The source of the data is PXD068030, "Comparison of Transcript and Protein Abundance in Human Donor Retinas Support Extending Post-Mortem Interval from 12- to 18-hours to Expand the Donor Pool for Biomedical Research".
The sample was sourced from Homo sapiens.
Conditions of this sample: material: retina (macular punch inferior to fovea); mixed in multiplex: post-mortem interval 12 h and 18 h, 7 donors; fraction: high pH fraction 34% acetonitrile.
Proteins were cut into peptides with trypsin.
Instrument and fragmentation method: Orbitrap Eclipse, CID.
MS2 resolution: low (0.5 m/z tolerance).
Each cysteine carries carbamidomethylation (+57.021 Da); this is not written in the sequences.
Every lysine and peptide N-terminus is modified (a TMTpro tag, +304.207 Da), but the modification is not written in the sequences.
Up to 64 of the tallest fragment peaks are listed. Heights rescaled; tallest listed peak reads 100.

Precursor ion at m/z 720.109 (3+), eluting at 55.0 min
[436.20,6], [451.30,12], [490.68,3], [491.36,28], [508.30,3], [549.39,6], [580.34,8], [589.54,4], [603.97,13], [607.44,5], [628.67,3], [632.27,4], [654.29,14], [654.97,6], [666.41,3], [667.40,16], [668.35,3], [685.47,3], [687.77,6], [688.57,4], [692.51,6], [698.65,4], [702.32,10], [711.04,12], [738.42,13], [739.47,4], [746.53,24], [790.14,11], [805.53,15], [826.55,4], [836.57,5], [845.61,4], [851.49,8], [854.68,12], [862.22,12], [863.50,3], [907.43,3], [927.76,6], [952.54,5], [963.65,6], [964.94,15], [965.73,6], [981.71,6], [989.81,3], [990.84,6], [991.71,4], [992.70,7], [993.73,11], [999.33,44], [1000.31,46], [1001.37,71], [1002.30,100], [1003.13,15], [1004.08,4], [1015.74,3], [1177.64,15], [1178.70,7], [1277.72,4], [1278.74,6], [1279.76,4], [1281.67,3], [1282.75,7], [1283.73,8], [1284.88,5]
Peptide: MIKPQTLASEK, near certain
Modified residues: only the fixed ones | Chemical formula: C78[13C]21H171N17[15N]6O26S | Calculated monoisotopic mass: 2157.3013 Da | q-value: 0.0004 | Stretches of unproven order: P4-Q5
Fragment matches: 436.20: b1, 451.30: y1, 491.36: b3^2+, 549.39: b2, 580.34: y2, 589.54: y8^2+, 603.97: b5^2+, 654.29: b6^2+, 667.40: y3, 668.35: y3 M+1, 711.04: b7^2+, 738.42: y4, 739.47: y4 M+1, 746.53: b8^2+, 790.14: b9^2+, 805.53: y9^2+, 851.49: y5, 854.68: b10^2+, 862.22: y10^2+, 952.54: y6, 963.65: b3-H2O, 981.71: b3, 1177.64: y8, 1178.70: y8 M+1